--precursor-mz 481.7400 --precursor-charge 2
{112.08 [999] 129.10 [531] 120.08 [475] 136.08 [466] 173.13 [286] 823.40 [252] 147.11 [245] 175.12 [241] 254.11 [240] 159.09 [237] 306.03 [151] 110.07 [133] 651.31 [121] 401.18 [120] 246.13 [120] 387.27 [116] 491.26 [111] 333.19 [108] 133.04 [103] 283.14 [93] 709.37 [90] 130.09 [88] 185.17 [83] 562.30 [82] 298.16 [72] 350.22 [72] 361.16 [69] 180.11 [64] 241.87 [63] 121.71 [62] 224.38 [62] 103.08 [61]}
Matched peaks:
ion	m/z
a1	112.08
Imm-F	120.08
y1-H2O	129.10
y1-NH3	130.09
y1	147.11
Imm-W	159.09
b2	254.11
y2	333.19
b3	401.18
y4	491.26
y5	562.30
y6	709.37
y7	823.40
Best candidate: [Acetyl]-PNFAGTWK
Assignment confidence: confident
Formula: C46H63N11O12; Matched intensity: 59%; Backbone bonds with an ion: 6 of 7; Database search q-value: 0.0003; Protein match: Cellular retinoic acid-binding protein 1 (CRABP1, P29762); Position in protein: 2-9; Observed mass: 961.465 Da

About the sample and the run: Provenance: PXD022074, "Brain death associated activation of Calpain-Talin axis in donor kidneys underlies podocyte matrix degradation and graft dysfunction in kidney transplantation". Derived from Homo sapiens. Sample conditions: run type: fraction series; material: kidney cortex biopsy, pooled; fraction: gel slice 23. The enzyme used for digestion was trypsin. For these measurements the instrument was Q Exactive HF.